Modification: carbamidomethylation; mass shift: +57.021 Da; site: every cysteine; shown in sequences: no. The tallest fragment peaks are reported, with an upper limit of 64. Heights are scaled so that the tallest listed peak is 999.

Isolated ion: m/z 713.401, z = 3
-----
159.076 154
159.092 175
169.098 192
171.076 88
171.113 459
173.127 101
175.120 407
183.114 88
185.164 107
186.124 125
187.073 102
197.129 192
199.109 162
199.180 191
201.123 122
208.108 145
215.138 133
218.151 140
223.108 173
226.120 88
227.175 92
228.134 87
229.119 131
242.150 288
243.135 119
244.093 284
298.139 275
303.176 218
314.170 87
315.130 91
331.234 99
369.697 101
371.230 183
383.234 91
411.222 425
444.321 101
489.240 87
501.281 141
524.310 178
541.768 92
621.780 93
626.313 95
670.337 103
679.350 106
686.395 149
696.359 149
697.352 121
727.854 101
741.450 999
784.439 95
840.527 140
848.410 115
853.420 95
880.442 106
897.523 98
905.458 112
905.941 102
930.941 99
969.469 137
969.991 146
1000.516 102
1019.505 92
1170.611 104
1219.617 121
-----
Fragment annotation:
  171.113 b2
  201.123 y2-NH3
  218.151 y2
  242.150 b3
  298.139 internal PAE
  314.170 internal AEL
  315.130 internal ADQ
  331.234 y3
  371.230 y7 2+
  411.222 internal PAEL
  444.321 y4
  501.281 b5
  524.310 internal PAELI
  741.450 y7
  784.439 b8
  840.527 y8
  897.523 b9
  1170.611 b12
Assignment: VAAMKPVSLSADQVPAELIAK (confidence 0.99)
Formula: C95H164N24O29S
Explained intensity: 40%
Bonds covered: 11 of 20
From protein: Elongation factor Ts (tsf, Q1LNF7)
Residues: 179-199
Organism: Cupriavidus metallidurans
Observed mass: 2137.181 Da

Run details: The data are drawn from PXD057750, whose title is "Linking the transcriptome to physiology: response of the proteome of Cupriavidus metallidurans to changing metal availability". Source species: Cupriavidus metallidurans CH34. Cleavage enzyme: trypsin. Measured on Orbitrap Exploris 480 (HCD).